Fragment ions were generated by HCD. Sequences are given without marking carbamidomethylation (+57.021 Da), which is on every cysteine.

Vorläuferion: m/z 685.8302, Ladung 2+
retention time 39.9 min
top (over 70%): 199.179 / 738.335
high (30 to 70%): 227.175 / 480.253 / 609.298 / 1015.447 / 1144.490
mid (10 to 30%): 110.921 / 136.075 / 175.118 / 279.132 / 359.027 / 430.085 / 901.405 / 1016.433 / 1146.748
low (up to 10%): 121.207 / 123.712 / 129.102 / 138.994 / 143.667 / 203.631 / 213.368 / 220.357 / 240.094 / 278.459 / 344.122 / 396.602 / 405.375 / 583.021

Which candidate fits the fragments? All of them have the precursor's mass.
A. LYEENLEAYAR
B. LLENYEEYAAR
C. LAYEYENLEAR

The answer is B.

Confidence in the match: 0.99
Fragment ions: 136.075 (imm(Y)) | 175.118 (y1) | 199.179 (a2) | 227.175 (b2) | 480.253 (y4) | 609.298 (y5) | 738.335 (y6) | 901.405 (y7) | 1015.447 (y8) | 1144.490 (y9)